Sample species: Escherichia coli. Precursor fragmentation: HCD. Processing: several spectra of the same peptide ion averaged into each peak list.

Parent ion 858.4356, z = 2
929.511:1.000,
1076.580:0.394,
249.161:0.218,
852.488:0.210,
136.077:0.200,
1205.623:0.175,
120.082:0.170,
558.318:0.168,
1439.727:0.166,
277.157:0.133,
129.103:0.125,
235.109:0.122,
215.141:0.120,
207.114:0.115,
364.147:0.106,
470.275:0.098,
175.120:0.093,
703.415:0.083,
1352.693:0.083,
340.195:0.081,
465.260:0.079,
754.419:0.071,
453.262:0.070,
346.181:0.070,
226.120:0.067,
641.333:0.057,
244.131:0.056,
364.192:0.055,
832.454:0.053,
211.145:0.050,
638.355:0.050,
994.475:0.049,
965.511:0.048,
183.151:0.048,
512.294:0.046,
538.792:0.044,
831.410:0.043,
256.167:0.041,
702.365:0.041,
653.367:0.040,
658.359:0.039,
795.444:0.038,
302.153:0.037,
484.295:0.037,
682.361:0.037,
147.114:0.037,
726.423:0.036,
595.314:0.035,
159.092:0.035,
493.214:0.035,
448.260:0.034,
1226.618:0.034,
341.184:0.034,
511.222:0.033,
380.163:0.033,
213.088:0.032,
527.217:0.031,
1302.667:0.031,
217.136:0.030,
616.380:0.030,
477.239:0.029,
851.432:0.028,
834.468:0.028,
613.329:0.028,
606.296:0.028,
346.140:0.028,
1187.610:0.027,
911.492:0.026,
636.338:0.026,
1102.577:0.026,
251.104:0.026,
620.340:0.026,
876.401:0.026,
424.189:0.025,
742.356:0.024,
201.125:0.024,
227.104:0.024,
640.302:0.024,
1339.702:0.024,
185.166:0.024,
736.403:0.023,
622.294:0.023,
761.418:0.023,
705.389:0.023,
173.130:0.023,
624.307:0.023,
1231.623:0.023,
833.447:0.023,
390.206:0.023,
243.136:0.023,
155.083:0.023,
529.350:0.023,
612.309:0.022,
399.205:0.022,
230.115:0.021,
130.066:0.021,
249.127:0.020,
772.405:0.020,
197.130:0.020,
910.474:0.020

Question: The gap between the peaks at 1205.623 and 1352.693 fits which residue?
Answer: The gap is 147.070, which matches phenylalanine (F), residue mass 147.068.

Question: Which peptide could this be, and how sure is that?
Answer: LYSFEFPESSGALLR - 99%

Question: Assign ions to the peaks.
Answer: 120.082 = imm(F); 136.077 = imm(Y); 175.120 = y1; 207.114 = internal-SF-28; 227.104 = internal-PE; 235.109 = internal-SF; 249.161 = a2; 251.104 = internal-YS; 277.157 = b2; 346.140 = internal-SFE-18; 346.181 = b3-18; 364.147 = internal-SFE; 364.192 = b3; 424.189 = internal-FEF; 465.260 = y9^2+; 511.222 = internal-SFEF; 527.217 = internal-YSFE; 529.350 = y5; 538.792 = y10^2+; 612.309 = a5; 616.380 = y6; 622.294 = b5-18; 640.302 = b5; 703.415 = y7; 832.454 = y8; 833.447 = y8 iso1; 911.492 = y9-18; 929.511 = y9; 1076.580 = y10; 1187.610 = y11-18; 1205.623 = y11; 1352.693 = y12; 1439.727 = y13

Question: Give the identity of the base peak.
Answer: That peak, m/z 929.511, is y9: the last 9 residues (PESSGALLR), charge 1+.

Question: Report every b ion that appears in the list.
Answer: b2, b3 and b5.